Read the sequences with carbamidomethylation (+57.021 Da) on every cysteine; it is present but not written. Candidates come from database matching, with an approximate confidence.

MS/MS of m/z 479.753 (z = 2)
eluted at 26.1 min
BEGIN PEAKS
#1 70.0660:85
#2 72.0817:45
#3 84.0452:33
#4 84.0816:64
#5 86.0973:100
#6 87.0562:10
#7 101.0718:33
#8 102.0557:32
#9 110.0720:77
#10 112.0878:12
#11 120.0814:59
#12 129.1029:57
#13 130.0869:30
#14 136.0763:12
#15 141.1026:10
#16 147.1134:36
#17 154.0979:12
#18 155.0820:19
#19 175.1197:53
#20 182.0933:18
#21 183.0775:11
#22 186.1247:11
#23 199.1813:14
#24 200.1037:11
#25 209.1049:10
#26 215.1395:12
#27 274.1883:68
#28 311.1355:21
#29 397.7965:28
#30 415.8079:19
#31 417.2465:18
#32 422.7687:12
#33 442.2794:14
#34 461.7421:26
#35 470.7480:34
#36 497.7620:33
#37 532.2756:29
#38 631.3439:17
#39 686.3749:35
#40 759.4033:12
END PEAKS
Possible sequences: {"QAQVDLER": 0.99}
Mods: none
Elemental formula: C39H67N13O15
Theoretical neutral mass: 957.4880 Da
Intensity explained: 39%
Bond coverage: 5 of 7
Organism: Homo sapiens
Measured neutral mass: 957.491 Da
Order taken from the database: Q1-A2, L6-E7
Labelled peaks: 72.0817 immonium V, 84.0452 immonium E-H2O, 86.0973 immonium L/I, 101.0718 a1, 102.0557 immonium E, 112.0878 immonium R-NH3, 175.1197 y1, 182.0933 b2-H2O, 183.0775 b2-NH3, 200.1037 b2, 311.1355 b3-NH3, 417.2465 y3, 470.7480 precursor-H2O++, 532.2756 y4, 631.3439 y5, 759.4033 y6

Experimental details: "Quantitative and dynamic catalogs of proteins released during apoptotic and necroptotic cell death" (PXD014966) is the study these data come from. Sample from Homo sapiens. Experimental condition: time: 7 h; method: label-free. Digestion protease: trypsin. Peptide fragmentation: HCD.